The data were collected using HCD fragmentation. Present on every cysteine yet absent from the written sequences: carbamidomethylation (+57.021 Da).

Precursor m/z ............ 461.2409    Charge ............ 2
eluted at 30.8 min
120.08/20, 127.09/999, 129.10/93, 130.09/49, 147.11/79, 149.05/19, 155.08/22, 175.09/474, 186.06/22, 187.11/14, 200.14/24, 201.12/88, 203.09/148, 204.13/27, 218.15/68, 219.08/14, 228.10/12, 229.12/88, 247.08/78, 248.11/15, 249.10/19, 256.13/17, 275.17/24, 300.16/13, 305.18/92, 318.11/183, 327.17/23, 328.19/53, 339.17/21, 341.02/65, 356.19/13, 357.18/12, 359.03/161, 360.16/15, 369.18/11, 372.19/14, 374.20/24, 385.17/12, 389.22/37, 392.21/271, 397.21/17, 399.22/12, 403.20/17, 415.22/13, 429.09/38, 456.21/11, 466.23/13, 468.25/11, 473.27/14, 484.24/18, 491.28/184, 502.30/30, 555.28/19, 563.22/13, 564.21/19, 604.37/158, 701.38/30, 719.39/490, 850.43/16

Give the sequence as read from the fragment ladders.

Precursor m/z 461.2409 at 2+ works out to 920.467 Da neutral mass.

Reading the y ions from the C-terminus, with water plus a proton (19.018) as the start:
y1 147.11: +128.09 = K
y2 218.15: +71.04 = A
y3 305.18: +87.03 = S
y4 392.21: +87.03 = S
y5 491.28: +99.07 = V
y6 604.37: +113.09 = L/I
y7 719.39: +115.02 = D
y8 850.43: +131.04 = M
Interval from the last y ion to the full peptide (MH+): 71.04 = A

The b-ion series, read from the N-terminus, with a start of 1.007 (one proton):
b2 203.09: +202.08 = a gap, perhaps A + M, or T + T
b3 318.11: +115.02 = D

The peptide assignment is AMDLVSSAK, for which the calculated mass is 920.464 Da. The ladders do not distinguish L from I.

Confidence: very high, 99%
Annotated peaks:
y7: 719.39
a2: 175.09
y4: 392.21
y5: 491.28
b3: 318.11
y6: 604.37
b2: 203.09
y1-H2O: 129.10
y3: 305.18
y2-NH3: 201.12
int(DL): 229.12
y1: 147.11
int(MD): 247.08
y2: 218.15
int(DLV): 328.19
y1-NH3: 130.09
y7-H2O: 701.38
y4-H2O: 374.20
y2-H2O: 200.14
y8: 850.43
int(MDL): 360.16
int(VS): 187.11
y5-H2O: 473.27
int(MD-CO): 219.08
int(DLVS): 415.22